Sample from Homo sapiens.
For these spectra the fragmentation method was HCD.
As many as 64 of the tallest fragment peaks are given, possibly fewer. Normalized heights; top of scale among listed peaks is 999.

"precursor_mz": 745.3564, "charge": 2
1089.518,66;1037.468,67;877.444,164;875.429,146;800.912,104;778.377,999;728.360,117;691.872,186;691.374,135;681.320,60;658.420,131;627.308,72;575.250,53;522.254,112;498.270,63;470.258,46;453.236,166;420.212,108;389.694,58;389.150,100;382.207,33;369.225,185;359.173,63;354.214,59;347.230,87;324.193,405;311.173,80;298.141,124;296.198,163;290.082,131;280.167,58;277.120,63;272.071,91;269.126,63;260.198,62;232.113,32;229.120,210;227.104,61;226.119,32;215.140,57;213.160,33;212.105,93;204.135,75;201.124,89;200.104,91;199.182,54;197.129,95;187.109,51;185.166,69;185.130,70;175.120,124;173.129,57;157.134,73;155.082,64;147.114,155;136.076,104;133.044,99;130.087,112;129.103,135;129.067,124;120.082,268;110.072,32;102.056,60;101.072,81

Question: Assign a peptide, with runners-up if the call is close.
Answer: [-17.0265]-QLVEC[+57.0215]VPNFSEGK
Match probability: 0.99

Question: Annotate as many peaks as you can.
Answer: y1+ at 147.114; y2+ at 204.135; y4+ at 420.212; y6+ at 681.320; y7+ at 778.377; y7++ at 389.694; y8+ at 877.444; y9+ at 1037.468; b3+ at 324.193; b4+ at 453.236; y1-H2O+ at 129.103; y1-NH3+ at 130.087; y2-NH3+ at 187.109; y10-NH3++ at 575.250; a2+ at 197.129; a3+ at 296.198; internal-LV-CO at 185.166; internal-VE-CO at 201.124; internal-PN at 212.105; internal-LV at 213.160; internal-VE at 229.120; internal-EC[+57.0215]-H2O at 272.071; internal-EC[+57.0215] at 290.082; internal-VPN at 311.173; internal-PNF at 359.173; internal-VEC[+57.0215] at 389.150; Q immonium at 101.072; E immonium at 102.056; F immonium at 120.082; C(cam) immonium at 133.044

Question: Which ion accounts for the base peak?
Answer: That peak, m/z 778.377, is y7+: the last 7 residues (PNFSEGK), charge 1+.

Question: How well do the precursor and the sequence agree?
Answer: Theoretical m/z = 745.3532, thus error = +4.3 ppm.

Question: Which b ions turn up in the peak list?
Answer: b3 and b4.